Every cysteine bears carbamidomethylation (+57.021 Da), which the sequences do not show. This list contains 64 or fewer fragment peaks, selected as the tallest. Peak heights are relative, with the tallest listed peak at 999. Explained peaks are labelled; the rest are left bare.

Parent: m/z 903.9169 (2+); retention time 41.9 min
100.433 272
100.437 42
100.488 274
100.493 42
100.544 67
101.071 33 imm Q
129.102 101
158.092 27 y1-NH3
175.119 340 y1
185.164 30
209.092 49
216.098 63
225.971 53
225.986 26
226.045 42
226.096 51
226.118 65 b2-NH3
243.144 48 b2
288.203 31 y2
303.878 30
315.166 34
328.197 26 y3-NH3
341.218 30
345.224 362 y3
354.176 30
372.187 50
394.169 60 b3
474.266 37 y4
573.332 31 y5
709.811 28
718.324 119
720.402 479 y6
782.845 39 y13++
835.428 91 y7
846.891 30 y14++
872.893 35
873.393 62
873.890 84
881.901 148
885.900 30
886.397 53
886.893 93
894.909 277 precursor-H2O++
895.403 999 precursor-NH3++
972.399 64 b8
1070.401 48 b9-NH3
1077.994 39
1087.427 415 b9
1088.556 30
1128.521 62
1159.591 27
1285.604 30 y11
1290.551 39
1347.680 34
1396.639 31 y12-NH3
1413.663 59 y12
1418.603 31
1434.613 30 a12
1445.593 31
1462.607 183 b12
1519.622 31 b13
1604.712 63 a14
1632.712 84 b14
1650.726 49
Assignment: NKEQGTYEDFVEGLR with a sodium ion in place of a proton (+21.982 Da) (unlocalised) (90%)
Protein: Myosin light chain 4 (MYL4, P12829) | Residues: 126-140 | Neutral mass: 1805.819 Da

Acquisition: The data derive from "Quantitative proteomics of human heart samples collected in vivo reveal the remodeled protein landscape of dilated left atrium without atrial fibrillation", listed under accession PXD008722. Derived from Homo sapiens. For digestion, trypsin was used. MS/MS on Q Exactive, fragmentation by HCD.